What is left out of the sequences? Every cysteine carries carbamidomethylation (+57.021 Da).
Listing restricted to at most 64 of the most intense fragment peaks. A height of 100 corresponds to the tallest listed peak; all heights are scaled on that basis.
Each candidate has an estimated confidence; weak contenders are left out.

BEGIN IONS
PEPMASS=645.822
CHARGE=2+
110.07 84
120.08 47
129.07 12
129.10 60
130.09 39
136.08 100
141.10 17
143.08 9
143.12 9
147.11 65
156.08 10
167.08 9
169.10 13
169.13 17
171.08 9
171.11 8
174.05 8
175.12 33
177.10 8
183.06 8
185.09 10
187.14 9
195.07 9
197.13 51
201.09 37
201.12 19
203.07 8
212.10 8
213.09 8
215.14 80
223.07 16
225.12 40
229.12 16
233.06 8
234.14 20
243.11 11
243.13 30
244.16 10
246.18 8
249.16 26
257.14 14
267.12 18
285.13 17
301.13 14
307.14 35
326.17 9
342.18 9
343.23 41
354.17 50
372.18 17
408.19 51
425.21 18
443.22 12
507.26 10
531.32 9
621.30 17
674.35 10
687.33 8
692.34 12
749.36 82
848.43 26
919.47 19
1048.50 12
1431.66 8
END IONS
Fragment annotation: 147.11 -> y1 +K, 307.14 -> y2 +C, 408.19 -> y3 +T, 507.26 -> y4 +V, 621.30 -> y5 +N, 692.34 -> y6 +A, 749.36 -> y7 +G, 848.43 -> y8 +V, 919.47 -> y9 +A, 1048.50 -> y10 +E, 243.13 -> b2 +EL, 372.18 -> b3 +E, 129.10 -> y1-H2O, 130.09 -> y1-NH3, 225.12 -> b2-H2O, 354.17 -> b3-H2O, 425.21 -> b4-H2O, 215.14 -> a2, 129.07 -> int. GA, 143.12 -> int. AV-CO, 171.11 -> int. AV, 201.09 -> int. EA, 201.12 -> int. VT, 243.11 -> int. GAN, 342.18 -> int. VGAN
Candidate peptides:
1. ELEAVGANVTCK (0.99)
Monoisotopic mass: 1289.6286 Da
Explained intensity: 51%
Cleavages seen: 10 of 11
Precursor neutral mass: 1289.629 Da
Residues whose order the peaks leave open: E1-L2

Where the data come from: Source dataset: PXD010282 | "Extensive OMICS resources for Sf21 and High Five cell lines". The study covers Spodoptera frugiperda and Trichoplusia ni. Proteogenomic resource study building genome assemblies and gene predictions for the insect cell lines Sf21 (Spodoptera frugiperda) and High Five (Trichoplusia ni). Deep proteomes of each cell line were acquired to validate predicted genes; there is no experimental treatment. Enzyme used for proteolysis: trypsin. The peak lists were processed by MaxQuant, which moves fragments of known charge to their 1+ m/z.